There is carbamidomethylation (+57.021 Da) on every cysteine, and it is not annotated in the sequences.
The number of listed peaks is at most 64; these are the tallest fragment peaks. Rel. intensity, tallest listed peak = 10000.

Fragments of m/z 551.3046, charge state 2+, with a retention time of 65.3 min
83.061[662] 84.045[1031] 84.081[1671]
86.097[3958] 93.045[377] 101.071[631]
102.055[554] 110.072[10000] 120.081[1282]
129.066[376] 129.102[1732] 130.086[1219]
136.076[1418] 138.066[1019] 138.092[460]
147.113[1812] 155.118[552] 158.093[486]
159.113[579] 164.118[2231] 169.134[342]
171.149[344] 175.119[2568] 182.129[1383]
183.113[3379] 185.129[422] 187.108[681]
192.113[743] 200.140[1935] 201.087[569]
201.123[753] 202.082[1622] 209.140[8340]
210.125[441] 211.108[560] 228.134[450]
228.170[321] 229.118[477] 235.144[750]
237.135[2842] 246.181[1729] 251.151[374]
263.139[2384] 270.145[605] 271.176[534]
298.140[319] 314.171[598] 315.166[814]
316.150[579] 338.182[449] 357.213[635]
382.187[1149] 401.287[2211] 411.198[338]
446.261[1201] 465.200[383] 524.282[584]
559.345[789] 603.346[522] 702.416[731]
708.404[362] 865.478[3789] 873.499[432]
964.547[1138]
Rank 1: HVYVSDLLR
Confidence: confident, 99%
Mods: none | Molecular formula: C50H80N14O14 | Calculated monoisotopic mass: 1100.5978 Da | Precursor mass error: -2.9 ppm | Intensity explained: 56% | Cleavages seen: 6 of 8 | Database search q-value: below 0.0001 | Order taken from the database: S5-D6
Peaks accounted for:
immonium L/I	86.097
immonium H	110.072
immonium Y	136.076
y1-17	158.093
internal VS-28	159.113
y1	175.119
internal VS	187.108
internal DL-28	201.123
a2	209.140
internal DL	229.118
internal VY-28	235.144
b2	237.135
internal VY	263.139
y2-17	271.176
internal SDL-18	298.140
internal SDL	316.150
b3-18	382.187
y3	401.287
internal YVSD	465.200
y5	603.346
y6	702.416
y7	865.478
y8	964.547

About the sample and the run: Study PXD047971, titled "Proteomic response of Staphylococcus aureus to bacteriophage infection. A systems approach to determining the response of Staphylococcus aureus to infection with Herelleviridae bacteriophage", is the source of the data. Material from Staphylococcus aureus was analysed. Sample details: strain: SA191REV (sequence type 239); material: cells; medium: LB. Protein cleavage by trypsin. Measurements were performed with Q Exactive HF as the instrument.